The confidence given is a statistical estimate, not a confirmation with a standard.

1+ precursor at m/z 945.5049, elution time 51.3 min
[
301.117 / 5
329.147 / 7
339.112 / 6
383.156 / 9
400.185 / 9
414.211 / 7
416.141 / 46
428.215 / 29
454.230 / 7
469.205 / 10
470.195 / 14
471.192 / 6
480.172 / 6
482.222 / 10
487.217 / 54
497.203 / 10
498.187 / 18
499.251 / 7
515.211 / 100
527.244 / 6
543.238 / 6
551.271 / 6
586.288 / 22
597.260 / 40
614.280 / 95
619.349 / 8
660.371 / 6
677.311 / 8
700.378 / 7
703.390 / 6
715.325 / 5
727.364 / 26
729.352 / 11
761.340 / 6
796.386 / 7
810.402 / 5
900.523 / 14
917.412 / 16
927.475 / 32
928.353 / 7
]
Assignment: DANDVVITV (99%)
PTMs: none; Theoretical neutral mass: 944.4815 Da; Precursor mass error: +17.1 ppm; Share of listed intensity explained: 65%; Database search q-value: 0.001; From protein: Heat shock 70 kDa protein 14 (HSPA14, Q0VDF9); Residues: 135-143
Marked peaks:
[
301.117 / 5 <b3>
329.147 / 7 <internal NDV>
339.112 / 6 <?>
383.156 / 9 <?>
400.185 / 9 <internal ANDV>
414.211 / 7 <?>
416.141 / 46 <b4>
428.215 / 29 <internal NDVV>
454.230 / 7 <?>
469.205 / 10 <?>
470.195 / 14 <?>
471.192 / 6 <?>
480.172 / 6 <?>
482.222 / 10 <?>
487.217 / 54 <a5>
497.203 / 10 <b5-H2O>
498.187 / 18 <b5-NH3>
499.251 / 7 <?>
515.211 / 100 <b5>
527.244 / 6 <?>
543.238 / 6 <?>
551.271 / 6 <?>
586.288 / 22 <a6>
597.260 / 40 <?>
614.280 / 95 <b6>
619.349 / 8 <?>
660.371 / 6 <?>
677.311 / 8 <?>
700.378 / 7 <?>
703.390 / 6 <?>
715.325 / 5 <?>
727.364 / 26 <b7>
729.352 / 11 <?>
761.340 / 6 <?>
796.386 / 7 <?>
810.402 / 5 <b8-H2O>
900.523 / 14 <?>
917.412 / 16 <?>
927.475 / 32 <p-H2O>
928.353 / 7 <?>
]

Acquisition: Sample: Homo sapiens. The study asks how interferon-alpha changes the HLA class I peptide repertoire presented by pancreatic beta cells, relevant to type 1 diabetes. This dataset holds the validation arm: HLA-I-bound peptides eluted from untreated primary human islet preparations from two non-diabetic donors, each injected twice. Recorded for this sample: material: pancreatic islets; clinical group: non-diabetic donor; treatment: none (untreated); extract: HLA class I-bound peptides (W6/32 immunoprecipitation). No protease was used to prepare these peptides. The data come from timsTOF SCP.